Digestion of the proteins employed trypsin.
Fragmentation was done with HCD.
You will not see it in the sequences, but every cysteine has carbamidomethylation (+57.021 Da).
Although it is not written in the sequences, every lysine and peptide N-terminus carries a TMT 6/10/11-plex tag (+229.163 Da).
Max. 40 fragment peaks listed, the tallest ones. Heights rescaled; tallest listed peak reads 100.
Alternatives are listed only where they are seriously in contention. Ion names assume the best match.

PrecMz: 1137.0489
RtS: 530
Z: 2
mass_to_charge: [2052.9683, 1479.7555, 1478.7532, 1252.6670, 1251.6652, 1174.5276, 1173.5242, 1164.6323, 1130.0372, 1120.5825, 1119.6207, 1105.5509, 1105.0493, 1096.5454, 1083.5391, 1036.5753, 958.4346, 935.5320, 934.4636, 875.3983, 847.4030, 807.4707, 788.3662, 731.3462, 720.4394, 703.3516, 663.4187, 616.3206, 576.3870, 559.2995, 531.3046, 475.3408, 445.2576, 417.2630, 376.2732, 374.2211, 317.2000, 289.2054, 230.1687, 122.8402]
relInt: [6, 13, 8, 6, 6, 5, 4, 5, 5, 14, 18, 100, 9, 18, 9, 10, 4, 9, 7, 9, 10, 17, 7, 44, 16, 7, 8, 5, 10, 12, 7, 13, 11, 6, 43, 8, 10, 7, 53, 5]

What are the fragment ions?
230.1687,tag ion
289.2054,a(1)
317.2000,b(1)
374.2211,b(2)
376.2732,y(1)
417.2630,a(3)
445.2576,b(3)
475.3408,y(2)
531.3046,a(4)
559.2995,b(4)
576.3870,y(3)
616.3206,b(5)
663.4187,y(4)
703.3516,a(6)
720.4394,y(5)
731.3462,b(6)
788.3662,b(7)
807.4707,y(6)
847.4030,a(8)
875.3983,b(8)
935.5320,y(7)
958.4346,b(9)-CH4SO
1036.5753,y(8)
1105.0493,p-CH4SO(2+)
1164.6323,y(9)
1173.5242,b(11)-CH4SO
1174.5276,b(11)-CH4SO iso1
1251.6652,y(10)
1252.6670,y(10) iso1
1478.7532,y(13)-CH4SO
1479.7555,y(13)-CH4SO iso1

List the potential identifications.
{"SGANGDGSM(ox)SQTQSGSTVK": 0.99}

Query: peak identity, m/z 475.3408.
That peak, m/z 475.3408, is y(2): the last 2 residues (VK), charge 1+.

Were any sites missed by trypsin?
Count: 0.

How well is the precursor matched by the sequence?
Theoretical m/z 1137.0576; mass error -7.7 ppm.